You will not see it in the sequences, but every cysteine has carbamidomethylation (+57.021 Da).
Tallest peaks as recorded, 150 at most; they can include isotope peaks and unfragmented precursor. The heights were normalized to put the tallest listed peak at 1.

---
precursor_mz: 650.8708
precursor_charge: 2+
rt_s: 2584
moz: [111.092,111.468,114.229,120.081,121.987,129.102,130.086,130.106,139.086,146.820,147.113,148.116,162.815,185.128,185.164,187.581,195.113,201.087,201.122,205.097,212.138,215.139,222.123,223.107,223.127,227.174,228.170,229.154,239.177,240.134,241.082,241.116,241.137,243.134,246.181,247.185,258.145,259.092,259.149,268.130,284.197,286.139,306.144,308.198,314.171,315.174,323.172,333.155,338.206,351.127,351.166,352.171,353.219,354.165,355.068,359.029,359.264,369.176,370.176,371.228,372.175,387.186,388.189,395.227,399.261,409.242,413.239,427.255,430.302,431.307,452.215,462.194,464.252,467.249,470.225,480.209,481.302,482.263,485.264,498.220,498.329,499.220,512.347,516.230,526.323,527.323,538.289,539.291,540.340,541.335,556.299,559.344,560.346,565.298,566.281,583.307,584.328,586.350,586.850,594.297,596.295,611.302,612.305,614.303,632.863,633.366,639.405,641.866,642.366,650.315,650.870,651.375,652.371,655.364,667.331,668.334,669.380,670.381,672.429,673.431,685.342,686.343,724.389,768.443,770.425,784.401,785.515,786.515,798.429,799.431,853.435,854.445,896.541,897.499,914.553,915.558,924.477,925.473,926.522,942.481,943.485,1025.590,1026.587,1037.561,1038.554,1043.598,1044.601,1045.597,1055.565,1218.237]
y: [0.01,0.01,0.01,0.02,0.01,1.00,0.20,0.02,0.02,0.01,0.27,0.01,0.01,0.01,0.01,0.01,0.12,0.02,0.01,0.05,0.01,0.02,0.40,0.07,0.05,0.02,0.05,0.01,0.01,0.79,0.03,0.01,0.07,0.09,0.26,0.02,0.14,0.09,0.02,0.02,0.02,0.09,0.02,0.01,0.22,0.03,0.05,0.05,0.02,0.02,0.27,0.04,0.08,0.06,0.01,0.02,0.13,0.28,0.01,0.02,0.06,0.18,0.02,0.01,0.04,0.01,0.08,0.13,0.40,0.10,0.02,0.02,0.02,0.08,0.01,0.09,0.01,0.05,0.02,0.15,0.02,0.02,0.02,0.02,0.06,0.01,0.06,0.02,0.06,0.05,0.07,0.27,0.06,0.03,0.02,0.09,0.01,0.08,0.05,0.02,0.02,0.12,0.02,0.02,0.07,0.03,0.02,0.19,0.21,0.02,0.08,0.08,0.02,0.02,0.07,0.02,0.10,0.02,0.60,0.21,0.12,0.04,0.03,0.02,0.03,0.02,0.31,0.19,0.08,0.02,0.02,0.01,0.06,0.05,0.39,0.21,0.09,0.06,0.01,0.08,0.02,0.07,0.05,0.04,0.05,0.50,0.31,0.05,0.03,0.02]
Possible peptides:
1. EKEEILEALVK (high)
Formula: C58H101N13O20
Monoisotopic mass: 1299.7286 Da
Precursor mass error: -1.2 ppm
Matched intensity: 75%
Backbone bonds with an ion: 10 of 10
From protein: Tetratricopeptide repeat protein 23-like (TTC23L, Q6PF05)
Protein positions: 155-165
Taxon: Homo sapiens
Annotation: y1-H2O 129.10, y1-NH3 130.09, y1-H2O iso1 130.11, y1 147.11, y1 iso1 148.12, internal-AL 185.13, internal-EA 201.09, internal-EI-CO 215.14, internal-IL 227.17, y2-H2O 228.17, y2-NH3 229.15, b2-H2O 240.13, internal-EE-H2O 241.08, b2-NH3 241.12, b2-H2O iso1 241.14, internal-EI 243.13, y2 246.18, y2 iso1 247.19, b2 258.15, internal-EE 259.09, b2 iso1 259.15, internal-ALV 284.20, internal-LEA 314.17, internal-LEA iso1 315.17, internal-EEI-H2O 354.17, y3 359.26, b3-H2O 369.18, b3-H2O iso1 370.18, internal-EEI 372.18, b3 387.19, b3 iso1 388.19, internal-EALV 413.24, internal-ILEA 427.26, y4 430.30, y4 iso1 431.31, internal-EEIL 485.26, b4-H2O 498.22, b4-H2O iso1 499.22, b4 516.23, y5-H2O 541.34, y5 559.34, y5 iso1 560.35, y10²⁺ 586.35, y10²⁺ iso1 586.85, b5-H2O 611.30, b5-H2O iso1 612.31, precursor-H2O²⁺ 641.87, precursor-H2O²⁺ iso1 642.37, precursor²⁺ 650.87, precursor²⁺ iso1 651.38, y6 672.43, y6 iso1 673.43, b6-H2O 724.39, y7 785.52, y7 iso1 786.52, b7-H2O 853.44, b7-H2O iso1 854.45, y8-H2O 896.54, y8 914.55, y8 iso1 915.56, b8-H2O 924.48, b8-H2O iso1 925.47, b8 942.48, b8 iso1 943.49, y9-H2O 1025.59, y9-H2O iso1 1026.59, b9-H2O 1037.56, y9 1043.60, y9 iso1 1044.60, y9 iso2 1045.60, b9 1055.57

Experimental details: The sample is from Homo sapiens. The protease here was trypsin. Fragmentation used: HCD.